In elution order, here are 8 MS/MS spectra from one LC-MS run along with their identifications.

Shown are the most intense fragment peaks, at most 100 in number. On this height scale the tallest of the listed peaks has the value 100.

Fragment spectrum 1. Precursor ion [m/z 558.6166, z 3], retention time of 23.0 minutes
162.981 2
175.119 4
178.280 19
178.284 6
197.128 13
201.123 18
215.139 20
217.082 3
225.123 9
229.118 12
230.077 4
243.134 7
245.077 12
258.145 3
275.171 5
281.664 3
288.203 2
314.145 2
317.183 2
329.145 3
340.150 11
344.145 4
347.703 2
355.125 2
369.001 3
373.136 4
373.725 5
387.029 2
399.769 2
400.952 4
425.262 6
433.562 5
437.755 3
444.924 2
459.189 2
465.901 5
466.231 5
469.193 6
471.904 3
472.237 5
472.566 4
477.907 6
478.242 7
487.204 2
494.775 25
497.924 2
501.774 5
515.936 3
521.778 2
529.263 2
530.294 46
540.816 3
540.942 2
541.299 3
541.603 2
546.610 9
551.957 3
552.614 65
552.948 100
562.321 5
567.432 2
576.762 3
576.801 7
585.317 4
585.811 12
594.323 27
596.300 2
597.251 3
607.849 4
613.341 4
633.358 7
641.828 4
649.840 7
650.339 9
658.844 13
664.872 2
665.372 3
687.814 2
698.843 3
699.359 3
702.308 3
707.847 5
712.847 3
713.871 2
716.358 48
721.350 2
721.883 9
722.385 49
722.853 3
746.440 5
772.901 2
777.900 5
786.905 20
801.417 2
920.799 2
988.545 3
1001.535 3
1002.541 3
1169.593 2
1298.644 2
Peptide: ELDEQANQLAHHLR
Chance of being right: 0.99
Other candidates: n/a
PTMs: none
Monoisotopic mass: 1672.8281 Da
Observed mass: 1672.828 Da
Fragment annotation:
y1	175.119
y2	288.203
y3	425.262
y4	562.321
y4 2+	281.664
y5	633.358
y5 2+	317.183
y6	746.440
y6 2+	373.725
y7 2+	437.755
y8	988.545
y8 2+	494.775
y9 2+	530.294
y10 2+	594.323
y11 2+	658.844
y12 2+	716.358
y12 3+	477.907
y13 2+	772.901
b2	243.134
b4	487.204
y9-NH3 2+	521.778
y10-NH3 2+	585.811
y11-H2O 2+	649.840
y12-NH3 2+	707.847
b2-H2O	225.123
b3-H2O	340.150
b4-H2O	469.193
b5-H2O	597.251
a2	215.139
precursor-H2O 3+	552.614
internal LD-CO	201.123
internal DE-CO	217.082
internal LD	229.118
internal DE	245.077
internal QAN	314.145
internal EQA	329.145
internal DEQ-H2O	355.125
internal DEQ	373.136
y12 3+ iso1	478.242
precursor-H2O 3+ iso1	552.948
y11-H2O 2+ iso1	650.339

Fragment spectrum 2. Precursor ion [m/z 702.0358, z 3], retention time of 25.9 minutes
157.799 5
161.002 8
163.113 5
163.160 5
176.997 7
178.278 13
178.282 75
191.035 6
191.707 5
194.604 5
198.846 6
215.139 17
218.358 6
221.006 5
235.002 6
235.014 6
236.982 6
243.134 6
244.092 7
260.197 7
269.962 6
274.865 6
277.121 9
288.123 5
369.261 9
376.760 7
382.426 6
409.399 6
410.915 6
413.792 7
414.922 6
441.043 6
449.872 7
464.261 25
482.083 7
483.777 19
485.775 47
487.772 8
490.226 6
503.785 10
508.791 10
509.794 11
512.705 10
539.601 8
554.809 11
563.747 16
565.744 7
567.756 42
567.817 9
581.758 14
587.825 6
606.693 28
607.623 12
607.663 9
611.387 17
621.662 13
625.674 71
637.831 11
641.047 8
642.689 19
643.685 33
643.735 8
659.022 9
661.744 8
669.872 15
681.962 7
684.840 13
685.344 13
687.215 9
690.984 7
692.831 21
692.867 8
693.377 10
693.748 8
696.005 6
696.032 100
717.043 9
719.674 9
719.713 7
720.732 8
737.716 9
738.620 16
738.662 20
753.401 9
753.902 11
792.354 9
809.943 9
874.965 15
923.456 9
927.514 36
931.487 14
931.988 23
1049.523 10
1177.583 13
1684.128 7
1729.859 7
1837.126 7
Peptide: EINEIHIAEQPPSKEELK
Chance of being right: 0.90
Other candidates: n/a
PTMs: none
Monoisotopic mass: 2103.0848 Da
Observed mass: 2103.086 Da
Fragment annotation:
y2	260.197
y8	927.514
y8 2+	464.261
y13 2+	753.401
y14 2+	809.943
y16 2+	931.487
y17 3+	659.022
b2	243.134
b9	1049.523
b10	1177.583
a2	215.139
precursor-H2O 3+	696.032
y13 2+ iso1	753.902
y16 2+ iso1	931.988

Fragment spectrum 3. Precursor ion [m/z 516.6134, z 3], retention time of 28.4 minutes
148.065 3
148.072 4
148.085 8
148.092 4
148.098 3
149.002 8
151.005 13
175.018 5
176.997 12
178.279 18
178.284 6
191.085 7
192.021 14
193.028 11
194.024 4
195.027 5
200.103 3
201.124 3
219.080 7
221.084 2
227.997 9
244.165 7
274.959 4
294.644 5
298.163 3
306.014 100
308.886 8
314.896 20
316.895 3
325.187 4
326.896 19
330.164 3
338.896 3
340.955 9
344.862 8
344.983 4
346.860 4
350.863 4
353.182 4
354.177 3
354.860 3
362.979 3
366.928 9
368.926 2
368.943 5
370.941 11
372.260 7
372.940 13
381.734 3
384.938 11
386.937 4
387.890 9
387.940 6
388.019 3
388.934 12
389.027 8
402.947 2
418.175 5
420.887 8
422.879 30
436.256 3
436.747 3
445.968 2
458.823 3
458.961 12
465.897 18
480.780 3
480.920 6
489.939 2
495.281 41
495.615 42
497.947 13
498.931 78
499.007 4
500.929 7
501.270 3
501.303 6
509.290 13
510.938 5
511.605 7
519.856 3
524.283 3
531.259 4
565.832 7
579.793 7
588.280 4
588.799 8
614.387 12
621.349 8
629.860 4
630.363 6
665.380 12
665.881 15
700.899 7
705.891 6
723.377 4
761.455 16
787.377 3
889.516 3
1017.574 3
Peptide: M(ox)AAQIGAQFLEKPK
Chance of being right: 0.99
Other candidates: n/a
PTMs: oxidation on M1
Monoisotopic mass: 1546.8177 Da
Observed mass: 1546.818 Da
Fragment annotation:
y2	244.165
y3	372.260
y4	501.303
y5	614.387
y6	761.455
y7	889.516
y8 2+	480.780
y9	1017.574
y9 2+	509.290
y10 2+	565.832
y11 2+	629.860
y12 2+	665.380
y13 2+	700.899
b2	219.080
b4	418.175
b5	531.259
b6	588.280
b8	787.377
y7-H2O 2+	436.256
y7-NH3 2+	436.747
y11-NH3 2+	621.349
b4-CH4SO	354.177
b6-CH4SO	524.283
b8-CH4SO	723.377
a2	191.085
precursor-CH4SO 3+	495.281
precursor-NH3 3+	510.938
precursor-CH4SO 3+ iso1	495.615
y12 2+ iso1	665.881

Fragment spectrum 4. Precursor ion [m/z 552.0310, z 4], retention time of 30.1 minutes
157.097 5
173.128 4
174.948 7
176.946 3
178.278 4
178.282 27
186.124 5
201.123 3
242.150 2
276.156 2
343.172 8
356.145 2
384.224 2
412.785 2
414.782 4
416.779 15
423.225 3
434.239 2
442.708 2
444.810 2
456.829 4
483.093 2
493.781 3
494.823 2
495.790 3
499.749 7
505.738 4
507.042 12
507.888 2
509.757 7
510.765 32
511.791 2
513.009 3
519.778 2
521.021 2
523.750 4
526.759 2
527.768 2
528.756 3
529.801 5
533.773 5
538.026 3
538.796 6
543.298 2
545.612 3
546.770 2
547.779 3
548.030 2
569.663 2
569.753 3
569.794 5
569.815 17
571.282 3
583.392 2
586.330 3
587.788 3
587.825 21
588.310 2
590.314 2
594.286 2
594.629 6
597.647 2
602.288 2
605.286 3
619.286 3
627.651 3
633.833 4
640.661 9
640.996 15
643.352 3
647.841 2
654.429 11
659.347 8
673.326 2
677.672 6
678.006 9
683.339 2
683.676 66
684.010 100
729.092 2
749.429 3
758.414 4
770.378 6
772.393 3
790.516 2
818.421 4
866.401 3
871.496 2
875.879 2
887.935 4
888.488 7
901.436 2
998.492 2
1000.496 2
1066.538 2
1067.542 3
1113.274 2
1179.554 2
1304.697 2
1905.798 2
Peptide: GVEERPDGVTVTFEVKGEEK
Chance of being right: 0.90
Other candidates: n/a
PTMs: none
Monoisotopic mass: 2204.0961 Da
Observed mass: 2204.095 Da
Fragment annotation:
y2	276.156
y5	590.314
y7	818.421
y9	1066.538
y9 2+	533.773
y11 2+	633.833
y15 3+	545.612
y16 3+	597.647
y17 3+	640.661
y18 3+	683.676
y18 4+	513.009
b2	157.097
b5	571.282
precursor-NH3 4+	547.779
precursor-NH3 4+ iso1	548.030
y17 3+ iso1	640.996
y18 3+ iso1	684.010
y9 iso1	1067.542

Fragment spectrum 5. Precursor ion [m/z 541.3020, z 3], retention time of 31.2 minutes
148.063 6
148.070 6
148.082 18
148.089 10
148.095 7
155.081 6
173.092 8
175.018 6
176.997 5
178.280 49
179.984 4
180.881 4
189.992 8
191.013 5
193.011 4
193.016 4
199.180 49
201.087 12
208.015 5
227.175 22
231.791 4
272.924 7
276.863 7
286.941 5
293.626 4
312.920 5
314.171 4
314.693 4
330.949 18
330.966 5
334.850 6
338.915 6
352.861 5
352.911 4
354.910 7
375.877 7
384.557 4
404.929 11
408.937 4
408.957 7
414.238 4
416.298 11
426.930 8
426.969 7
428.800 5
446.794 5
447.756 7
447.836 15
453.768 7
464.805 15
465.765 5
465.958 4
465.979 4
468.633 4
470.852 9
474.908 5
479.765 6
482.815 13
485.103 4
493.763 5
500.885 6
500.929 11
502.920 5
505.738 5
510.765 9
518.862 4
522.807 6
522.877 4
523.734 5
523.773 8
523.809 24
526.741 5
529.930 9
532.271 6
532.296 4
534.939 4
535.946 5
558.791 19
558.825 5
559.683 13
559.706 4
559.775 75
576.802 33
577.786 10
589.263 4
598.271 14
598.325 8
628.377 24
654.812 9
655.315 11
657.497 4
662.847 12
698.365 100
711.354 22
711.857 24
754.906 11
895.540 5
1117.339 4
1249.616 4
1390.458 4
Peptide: IIAEDQGPGIPDIRK
Chance of being right: 0.99
Other candidates: n/a
PTMs: none
Monoisotopic mass: 1620.8835 Da
Observed mass: 1620.884 Da
Fragment annotation:
y3	416.298
y5	628.377
y5 2+	314.693
y8	895.540
y11 2+	598.325
y12 2+	662.847
y13 2+	698.365
y14 2+	754.906
b2	227.175
y10-NH3 2+	532.296
a2	199.180
internal IAE	314.171

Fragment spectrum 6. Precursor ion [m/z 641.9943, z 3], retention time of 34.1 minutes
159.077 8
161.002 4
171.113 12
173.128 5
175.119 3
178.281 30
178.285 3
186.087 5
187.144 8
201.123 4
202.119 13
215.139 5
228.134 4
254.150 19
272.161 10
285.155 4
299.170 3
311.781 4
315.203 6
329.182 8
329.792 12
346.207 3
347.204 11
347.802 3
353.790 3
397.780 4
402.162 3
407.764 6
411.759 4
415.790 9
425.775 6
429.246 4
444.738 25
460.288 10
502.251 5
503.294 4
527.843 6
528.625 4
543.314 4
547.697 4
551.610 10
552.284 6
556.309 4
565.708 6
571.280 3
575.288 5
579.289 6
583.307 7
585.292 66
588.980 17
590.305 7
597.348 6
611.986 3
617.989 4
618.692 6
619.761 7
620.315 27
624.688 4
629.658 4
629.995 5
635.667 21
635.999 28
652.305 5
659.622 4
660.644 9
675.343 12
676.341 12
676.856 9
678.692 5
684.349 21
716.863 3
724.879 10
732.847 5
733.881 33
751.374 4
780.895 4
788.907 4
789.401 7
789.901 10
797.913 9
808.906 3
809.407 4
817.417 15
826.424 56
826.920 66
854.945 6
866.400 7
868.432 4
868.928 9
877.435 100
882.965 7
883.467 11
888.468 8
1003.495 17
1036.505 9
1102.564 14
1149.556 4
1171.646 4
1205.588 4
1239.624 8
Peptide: GITGENLHVDSGFHITAR
Chance of being right: 0.99
Other candidates: n/a
PTMs: none
Monoisotopic mass: 1922.9599 Da
Observed mass: 1922.961 Da
Fragment annotation:
y1	175.119
y3	347.204
y4	460.288
y5	597.348
y8	888.468
y8 2+	444.738
y9	1003.495
y9 2+	502.251
y10	1102.564
y11	1239.624
y11 2+	620.315
y12 2+	676.856
y13 2+	733.881
y15 3+	551.610
y16 2+	877.435
y16 3+	585.292
b2	171.113
b3	272.161
b4	329.182
b10	1036.505
b14 2+	732.847
y13-H2O 2+	724.879
y16-H2O 2+	868.432
y16-NH3 2+	868.928
b3-H2O	254.150
internal TG	159.077
internal IT-CO	187.144
internal IT	215.139
internal NL	228.134
internal TGEN	402.162

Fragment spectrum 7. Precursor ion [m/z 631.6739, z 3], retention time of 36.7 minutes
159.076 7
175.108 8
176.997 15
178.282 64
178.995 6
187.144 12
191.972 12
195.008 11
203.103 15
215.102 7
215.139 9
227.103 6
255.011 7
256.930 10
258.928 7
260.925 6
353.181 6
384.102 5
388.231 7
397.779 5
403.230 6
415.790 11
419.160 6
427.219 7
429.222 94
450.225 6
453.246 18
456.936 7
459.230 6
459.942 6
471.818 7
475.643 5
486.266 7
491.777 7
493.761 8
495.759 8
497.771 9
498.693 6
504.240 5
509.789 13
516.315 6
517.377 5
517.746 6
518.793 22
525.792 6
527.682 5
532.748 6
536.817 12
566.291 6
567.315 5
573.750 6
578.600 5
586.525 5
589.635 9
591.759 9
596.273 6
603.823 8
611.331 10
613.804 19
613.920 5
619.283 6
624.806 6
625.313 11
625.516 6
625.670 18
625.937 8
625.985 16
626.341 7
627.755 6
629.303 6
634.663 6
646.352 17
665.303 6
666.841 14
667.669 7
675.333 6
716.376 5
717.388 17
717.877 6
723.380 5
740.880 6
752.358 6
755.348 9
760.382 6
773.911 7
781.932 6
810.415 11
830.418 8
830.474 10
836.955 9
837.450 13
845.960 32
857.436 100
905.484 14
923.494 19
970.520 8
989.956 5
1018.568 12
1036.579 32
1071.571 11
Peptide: TTQLQHLTLPEDIQQK
Chance of being right: 0.99
Other candidates: n/a
PTMs: none
Monoisotopic mass: 1892.0003 Da
Observed mass: 1892.000 Da
Fragment annotation:
y3	403.230
y4	516.315
y6	760.382
y7	857.436
y7 2+	429.222
y8	970.520
y9	1071.571
y13 2+	781.932
y14 2+	845.960
b2	203.103
b8	923.494
b9	1036.579
b9 2+	518.793
b10 2+	567.315
y14-H2O 2+	836.955
y14-NH3 2+	837.450
b4-NH3	427.219
b8-H2O	905.484
b8-H2O 2+	453.246
b9-H2O	1018.568
b9-H2O 2+	509.789
a2	175.108
precursor-H2O 3+	625.670
internal LT-CO	187.144
internal LT	215.139
internal PE	227.103

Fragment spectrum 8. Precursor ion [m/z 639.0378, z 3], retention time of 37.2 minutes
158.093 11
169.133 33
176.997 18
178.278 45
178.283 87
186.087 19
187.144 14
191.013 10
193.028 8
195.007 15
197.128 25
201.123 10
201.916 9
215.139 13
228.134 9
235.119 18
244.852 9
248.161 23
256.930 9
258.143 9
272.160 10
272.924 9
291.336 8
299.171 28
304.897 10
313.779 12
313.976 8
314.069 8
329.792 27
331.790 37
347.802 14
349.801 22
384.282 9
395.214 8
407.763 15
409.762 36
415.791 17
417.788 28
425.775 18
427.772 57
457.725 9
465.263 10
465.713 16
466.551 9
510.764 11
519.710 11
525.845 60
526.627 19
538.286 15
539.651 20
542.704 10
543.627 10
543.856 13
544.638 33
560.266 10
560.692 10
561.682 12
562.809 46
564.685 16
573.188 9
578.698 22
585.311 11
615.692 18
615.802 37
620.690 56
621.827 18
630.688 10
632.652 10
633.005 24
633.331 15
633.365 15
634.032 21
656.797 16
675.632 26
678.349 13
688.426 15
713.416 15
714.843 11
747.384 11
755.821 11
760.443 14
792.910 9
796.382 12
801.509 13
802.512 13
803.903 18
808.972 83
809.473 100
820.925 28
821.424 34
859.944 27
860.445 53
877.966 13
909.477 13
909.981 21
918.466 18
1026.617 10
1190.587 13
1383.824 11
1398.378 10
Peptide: NALPHLKDPQIVVIETK
Chance of being right: 0.90
Other candidates: n/a
PTMs: none
Monoisotopic mass: 1914.0938 Da
Observed mass: 1914.092 Da
Fragment annotation:
y2	248.161
y6	688.426
y7	801.509
y9	1026.617
y13 2+	760.443
y14 2+	808.972
y14 3+	539.651
b2	186.087
b3	299.171
b13 2+	713.416
y10-NH3 2+	562.809
b5-H2O 2+	258.143
a2	158.093
precursor-NH3 3+	633.365
y7 iso1	802.512
y14 2+ iso1	809.473

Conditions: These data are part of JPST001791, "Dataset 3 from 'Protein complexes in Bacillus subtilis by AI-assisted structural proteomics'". Sample from Bacillus subtilis subsp. subtilis str. 168. Sample details: strain: 168; material: cells, soluble proteome; treatment: in-cell crosslinking with DSSO; extract: crosslinked peptides enriched by cation exchange and size exclusion chromatography. Proteins were proteolysed with trypsin. Which instrument? Orbitrap Fusion Lumos.